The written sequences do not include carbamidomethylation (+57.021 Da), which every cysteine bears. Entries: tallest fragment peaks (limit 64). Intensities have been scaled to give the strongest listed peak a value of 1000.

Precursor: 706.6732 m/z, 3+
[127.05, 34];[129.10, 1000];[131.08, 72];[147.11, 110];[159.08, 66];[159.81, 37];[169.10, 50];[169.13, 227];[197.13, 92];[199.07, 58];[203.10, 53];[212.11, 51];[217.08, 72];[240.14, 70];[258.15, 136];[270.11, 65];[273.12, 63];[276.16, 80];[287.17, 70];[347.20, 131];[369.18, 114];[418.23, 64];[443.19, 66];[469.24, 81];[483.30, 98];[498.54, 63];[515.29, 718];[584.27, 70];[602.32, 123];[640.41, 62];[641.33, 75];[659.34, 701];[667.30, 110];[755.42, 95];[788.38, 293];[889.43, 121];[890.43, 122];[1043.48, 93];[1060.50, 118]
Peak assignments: y1 = 147.11, y2 = 276.16, y3 = 347.20, y4 = 418.23, y5 = 515.29, y5^2 = 258.15, y6 = 602.32, y7 = 659.34, y8 = 788.38, y9 = 889.43, y11 = 1060.50, b2 = 159.08, b3 = 287.17, b5 = 483.30, b8 = 755.42, y1-H2O = 129.10, y7-H2O = 641.33, y11-NH3 = 1043.48, a2 = 131.08, int. PA = 169.10, int. PV-CO = 169.13, int. PV = 197.13, int. DT-H2O = 199.07, int. DT = 217.08, int. PAA = 240.14, int. PAAE = 369.18, int. PVSGQ = 469.24, int. PVSGQD = 584.27
First choice: SAKPVSGQDTSGNTEGSPAAEK
Posterior probability: 99%
Monoisotopic mass: 2116.9873 Da
Precursor error: +5.0 ppm
Cleavages seen: 14 of 21
Organism: Homo sapiens
Neutral mass: 2116.998 Da
Order not shown by the fragments: S1-A2, P4-V5, S6-Q8, D9-S11, G12-N13

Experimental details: Sample from Homo sapiens. These are HCD spectra.